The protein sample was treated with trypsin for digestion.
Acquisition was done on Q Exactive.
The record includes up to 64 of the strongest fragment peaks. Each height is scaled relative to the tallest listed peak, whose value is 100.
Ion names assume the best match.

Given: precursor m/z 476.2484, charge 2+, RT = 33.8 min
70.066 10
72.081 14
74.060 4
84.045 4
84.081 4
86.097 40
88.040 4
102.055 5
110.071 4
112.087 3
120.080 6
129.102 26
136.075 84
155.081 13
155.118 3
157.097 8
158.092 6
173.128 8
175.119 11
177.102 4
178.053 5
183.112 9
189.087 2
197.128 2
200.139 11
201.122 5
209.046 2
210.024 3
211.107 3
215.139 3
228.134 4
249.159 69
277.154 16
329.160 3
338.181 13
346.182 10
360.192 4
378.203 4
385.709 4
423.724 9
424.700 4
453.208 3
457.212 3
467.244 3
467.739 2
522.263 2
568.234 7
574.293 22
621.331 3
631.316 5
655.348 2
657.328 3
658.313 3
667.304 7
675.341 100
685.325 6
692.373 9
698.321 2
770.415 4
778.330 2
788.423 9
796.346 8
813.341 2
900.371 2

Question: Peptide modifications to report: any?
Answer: No, there is none to report.

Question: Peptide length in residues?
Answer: 8 residues in total.

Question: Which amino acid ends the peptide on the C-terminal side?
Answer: R, arginine.

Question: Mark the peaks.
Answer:
175.119	y1
346.182	y3
574.293	y5
675.341	y6
788.423	y7
277.154	b2
378.203	b3
158.092	y1-NH3
329.160	y3-NH3
457.212	y4-H2O
657.328	y6-H2O
658.313	y6-NH3
770.415	y7-H2O
385.709	y7-H2O 2+
360.192	b3-H2O
249.159	a2
467.244	precursor-H2O 2+
173.128	internal TV-CO
183.112	internal TV-H2O
197.128	internal LT-H2O
201.122	internal TV
215.139	internal LT
72.081	imm(V)
74.060	imm(T)
84.045	imm(E-H2O)
86.097	imm(L/I)
102.055	imm(E)
112.087	imm(R-NH3)
136.075	imm(Y)

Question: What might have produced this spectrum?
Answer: {"YLTVENGR": 0.99}